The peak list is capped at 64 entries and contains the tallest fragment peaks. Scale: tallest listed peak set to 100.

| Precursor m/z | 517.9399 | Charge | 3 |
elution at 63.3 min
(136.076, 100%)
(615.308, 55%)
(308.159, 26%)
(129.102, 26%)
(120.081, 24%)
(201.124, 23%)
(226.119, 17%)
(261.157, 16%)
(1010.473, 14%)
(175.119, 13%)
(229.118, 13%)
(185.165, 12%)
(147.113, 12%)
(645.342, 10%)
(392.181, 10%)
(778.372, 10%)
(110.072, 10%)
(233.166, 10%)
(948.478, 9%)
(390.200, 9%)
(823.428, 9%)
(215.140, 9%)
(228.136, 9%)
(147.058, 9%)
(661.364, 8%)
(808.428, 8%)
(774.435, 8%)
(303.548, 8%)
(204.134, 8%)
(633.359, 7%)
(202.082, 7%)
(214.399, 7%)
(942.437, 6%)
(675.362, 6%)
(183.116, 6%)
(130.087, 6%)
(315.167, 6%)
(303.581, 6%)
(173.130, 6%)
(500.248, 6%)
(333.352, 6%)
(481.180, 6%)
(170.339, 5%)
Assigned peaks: {"136.08": "Imm-Y", "615.31": "y5", "308.16": "y5^2", "129.10": "y1-H2O", "201.12": "a2", "226.12": "internal PQ", "261.16": "y2", "229.12": "b2", "147.11": "y1", "392.18": "b3", "778.37": "y6", "948.48": "y8", "390.20": "y3", "774.44": "b7", "130.09": "y1-NH3", "500.25": "y4-H2O"}
Peptide candidates:
#1 VEYVIGLYPQENK (0.99)
Modified residues: none
Formula: C72H110N16O22
Monoisotopic mass: 1550.7981 Da
Precursor mass error: -0.1 ppm
Matched intensity: 60%
Backbone bonds with an ion: 8 of 12
Protein match: Coagulation factor XIII A chain (F13A1, P12260)
Position in protein: 102-114
Taxon: Bos taurus
Stretches of unproven order: V1-E2, V4-I5, G6-L7, P9-Q10

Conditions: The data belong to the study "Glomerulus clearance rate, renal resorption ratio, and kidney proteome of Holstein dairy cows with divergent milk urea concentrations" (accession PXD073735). The origin of the sample is Bos taurus. Sample details: strain: German Holstein; material: kidney cortex and medulla; medium: total mixed ration, 15% crude protein. Protein cleavage by trypsin. The instrument in this experiment was Q Exactive HF.